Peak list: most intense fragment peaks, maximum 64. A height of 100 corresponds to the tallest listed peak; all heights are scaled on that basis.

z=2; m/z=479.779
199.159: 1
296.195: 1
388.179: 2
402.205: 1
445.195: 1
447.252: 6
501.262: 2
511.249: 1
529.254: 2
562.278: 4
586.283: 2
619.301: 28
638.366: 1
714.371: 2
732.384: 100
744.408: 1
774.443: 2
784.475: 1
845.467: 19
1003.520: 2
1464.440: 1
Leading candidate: LLIGDSGVGK
How sure: 99%
Also possible: none
Mods: none | Molecular formula: C42H75N11O14 | Monoisotopic mass: 957.5495 Da | Intensity explained: 88% | Bonds covered: 5 of 9 | Specificity: one end was not made by the enzyme | Order not shown by the fragments: S6-K10
What each peak is:
199.159: 1 (?)
296.195: 1 (?)
388.179: 2 (?)
402.205: 1 (?)
445.195: 1 (?)
447.252: 6 (y5)
501.262: 2 (?)
511.249: 1 (?)
529.254: 2 (?)
562.278: 4 (y6)
586.283: 2 (?)
619.301: 28 (y7)
638.366: 1 (?)
714.371: 2 (y8-H2O)
732.384: 100 (y8)
744.408: 1 (?)
774.443: 2 (?)
784.475: 1 (?)
845.467: 19 (y9)
1003.520: 2 (?)
1464.440: 1 (?)

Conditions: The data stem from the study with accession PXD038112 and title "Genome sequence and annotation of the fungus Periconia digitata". Sample source (organism): Periconia digitata. Conditions of this sample: strain: Y3 (CNCM I-4278); material: mycelium. Protein digestion was performed with trypsin. The spectra were recorded on timsTOF Pro.